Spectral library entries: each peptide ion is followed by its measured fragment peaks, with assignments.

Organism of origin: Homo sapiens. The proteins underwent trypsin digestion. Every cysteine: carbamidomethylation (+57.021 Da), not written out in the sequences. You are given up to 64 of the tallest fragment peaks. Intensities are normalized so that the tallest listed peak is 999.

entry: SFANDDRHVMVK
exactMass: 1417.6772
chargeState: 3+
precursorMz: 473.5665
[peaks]
[104.053, 40](immonium M) [110.072, 185](immonium H) [120.081, 380](immonium F) [122.082, 54] [129.102, 571](y1-H2O)
[130.086, 257](y1-NH3) [136.062, 59] [136.076, 78] [147.113, 337](y1) [160.043, 55]
[162.091, 90] [175.119, 83] [178.053, 275] [207.113, 999](a2) [210.026, 74]
[212.041, 33] [217.957, 39] [220.926, 74] [228.171, 35](y2-H2O) [231.973, 67]
[235.108, 117](b2) [235.967, 66] [246.181, 146](y2) [262.055, 57] [262.119, 52]
[262.936, 276] [264.952, 64] [265.960, 39] [278.052, 33] [295.915, 44]
[296.924, 549] [338.935, 136] [339.943, 55] [355.157, 37] [355.962, 38]
[377.221, 81](y3) [390.691, 48] [404.688, 103] [433.215, 32] [442.741, 81](y7^2)
[470.207, 112] [480.716, 79] [482.923, 61] [506.614, 59] [510.607, 33]
[515.947, 49] [519.742, 50] [520.249, 78] [534.289, 35] [542.796, 68]
[543.625, 43] [557.277, 76](y9^2) [578.781, 78] [587.783, 48] [592.795, 393](y10^2)
[598.264, 31] [666.331, 52](y11^2) [683.312, 40] [709.298, 65] [766.351, 31]
[808.358, 63] [823.362, 38] [939.413, 99] [1038.478, 53]
Match probability: 99%